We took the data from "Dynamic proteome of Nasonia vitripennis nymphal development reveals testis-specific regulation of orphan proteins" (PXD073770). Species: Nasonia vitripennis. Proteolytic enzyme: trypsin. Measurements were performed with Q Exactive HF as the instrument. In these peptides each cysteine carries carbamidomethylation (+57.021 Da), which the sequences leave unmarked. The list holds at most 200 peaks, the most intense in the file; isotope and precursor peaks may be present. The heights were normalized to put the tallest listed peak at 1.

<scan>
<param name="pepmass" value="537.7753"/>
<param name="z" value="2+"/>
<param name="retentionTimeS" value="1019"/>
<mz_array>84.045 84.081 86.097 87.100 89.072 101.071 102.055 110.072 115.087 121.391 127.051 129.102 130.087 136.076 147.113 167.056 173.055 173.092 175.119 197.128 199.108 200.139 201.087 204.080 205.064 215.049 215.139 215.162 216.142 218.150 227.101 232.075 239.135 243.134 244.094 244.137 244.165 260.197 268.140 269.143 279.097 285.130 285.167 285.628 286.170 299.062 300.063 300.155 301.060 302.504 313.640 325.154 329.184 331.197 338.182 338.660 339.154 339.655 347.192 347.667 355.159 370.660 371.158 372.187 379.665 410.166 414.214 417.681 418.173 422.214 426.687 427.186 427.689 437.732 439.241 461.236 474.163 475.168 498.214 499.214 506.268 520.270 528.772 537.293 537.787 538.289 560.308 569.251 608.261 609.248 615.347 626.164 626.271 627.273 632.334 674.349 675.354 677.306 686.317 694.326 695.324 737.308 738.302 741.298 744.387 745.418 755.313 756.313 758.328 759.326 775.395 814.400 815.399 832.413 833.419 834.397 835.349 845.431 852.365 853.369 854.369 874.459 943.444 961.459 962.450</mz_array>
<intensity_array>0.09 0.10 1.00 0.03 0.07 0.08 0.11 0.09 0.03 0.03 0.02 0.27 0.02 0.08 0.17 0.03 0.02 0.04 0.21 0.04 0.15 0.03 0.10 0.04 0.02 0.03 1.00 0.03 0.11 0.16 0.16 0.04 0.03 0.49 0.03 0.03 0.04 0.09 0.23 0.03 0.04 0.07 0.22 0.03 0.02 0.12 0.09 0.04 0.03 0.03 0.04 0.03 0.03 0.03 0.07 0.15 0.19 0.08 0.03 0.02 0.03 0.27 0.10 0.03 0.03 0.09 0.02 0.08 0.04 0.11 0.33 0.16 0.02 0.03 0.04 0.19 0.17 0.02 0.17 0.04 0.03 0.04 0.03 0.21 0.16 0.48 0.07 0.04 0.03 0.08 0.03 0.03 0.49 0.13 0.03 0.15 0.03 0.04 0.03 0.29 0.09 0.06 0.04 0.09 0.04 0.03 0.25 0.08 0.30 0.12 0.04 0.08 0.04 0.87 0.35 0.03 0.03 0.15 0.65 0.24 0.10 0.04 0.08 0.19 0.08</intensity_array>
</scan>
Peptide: LEGTNVNEAK
Posterior probability: 99%
Modifications: none
Precursor mass error: +0.7 ppm
Bond coverage: 9 of 9
Protein: Succinate--CoA ligase [GDP-forming] subunit beta, mitochondrial (100123453, A0A7M7QLG8)
Position in protein: 387-396
Taxon: Nasonia vitripennis
Residues whose order the peaks leave open: none
Annotation: [(147.11, "y1"), (218.15, "y2"), (347.19, "y3"), (461.24, "y4"), (560.31, "y5"), (674.35, "y6"), (775.40, "y7"), (832.41, "y8"), (961.46, "y9"), (243.13, "b2"), (300.16, "b3"), (129.10, "y1-H2O"), (130.09, "y1-NH3"), (200.14, "y2-H2O"), (329.18, "y3-H2O"), (814.40, "y8-H2O"), (943.44, "y9-H2O"), (215.14, "a2"), (528.77, "precursor-H2O 2+"), (372.19, "int(GTNV)"), (84.05, "immonium E-H2O"), (84.08, "immonium K-NH3"), (86.10, "immonium L/I"), (102.06, "immonium E"), (87.10, "immonium L/I iso1"), (216.14, "a2 iso1"), (244.14, "b2 iso1"), (675.35, "y6 iso1"), (815.40, "y8-H2O iso1"), (833.42, "y8 iso1")]
Probably co-isolated: QRPGM[Oxidation]GDPEQCYR (3+), giving y1 175.12, b2 285.17, y2 338.18, b4 439.24, y3 498.21, y4 626.27, y5 755.31, b7 758.33, y6 852.37